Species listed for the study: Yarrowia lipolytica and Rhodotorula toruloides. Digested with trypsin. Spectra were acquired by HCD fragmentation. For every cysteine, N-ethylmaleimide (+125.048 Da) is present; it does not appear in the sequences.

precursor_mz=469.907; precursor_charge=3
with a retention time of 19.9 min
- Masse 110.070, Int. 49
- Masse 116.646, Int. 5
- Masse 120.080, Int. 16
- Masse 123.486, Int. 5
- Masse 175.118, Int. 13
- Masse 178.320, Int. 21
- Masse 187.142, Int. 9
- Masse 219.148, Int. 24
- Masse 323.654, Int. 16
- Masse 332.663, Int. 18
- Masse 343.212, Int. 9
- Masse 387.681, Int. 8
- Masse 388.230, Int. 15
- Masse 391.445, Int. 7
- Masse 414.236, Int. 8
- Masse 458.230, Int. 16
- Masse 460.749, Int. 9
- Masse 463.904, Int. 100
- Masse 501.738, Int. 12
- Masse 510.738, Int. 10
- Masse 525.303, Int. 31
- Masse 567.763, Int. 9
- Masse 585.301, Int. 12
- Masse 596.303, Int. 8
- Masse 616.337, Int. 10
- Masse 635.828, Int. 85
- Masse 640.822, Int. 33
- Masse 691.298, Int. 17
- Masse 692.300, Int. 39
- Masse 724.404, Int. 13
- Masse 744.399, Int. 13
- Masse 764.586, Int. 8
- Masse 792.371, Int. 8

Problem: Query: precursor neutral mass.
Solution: That works out to 1406.699 Da: (m/z − 1.00728) × 3.

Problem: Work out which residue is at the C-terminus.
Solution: Arginine, R.

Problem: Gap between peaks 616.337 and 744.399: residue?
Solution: With a residue mass of 128.059, glutamine (Q) matches the gap of 128.062.

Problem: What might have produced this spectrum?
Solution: HTRPGDQLDNVR
Confidence: 0.99

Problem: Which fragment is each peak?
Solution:
  463.904 p-18(3+)
  635.828 y11(2+)
  110.070 imm(H)
  332.663 b6(2+)
  323.654 b6-18(2+)
  388.230 y3
  175.118 y1
  744.399 y6
  501.738 b9-18(2+)
  585.301 y10(2+)
  616.337 y5
  510.738 b9(2+)
  567.763 b10(2+)
  792.371 b7
  387.681 b7-18(2+)

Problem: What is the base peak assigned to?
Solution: Identity of m/z 463.904: p-18(3+) - the whole peptide after loss of water.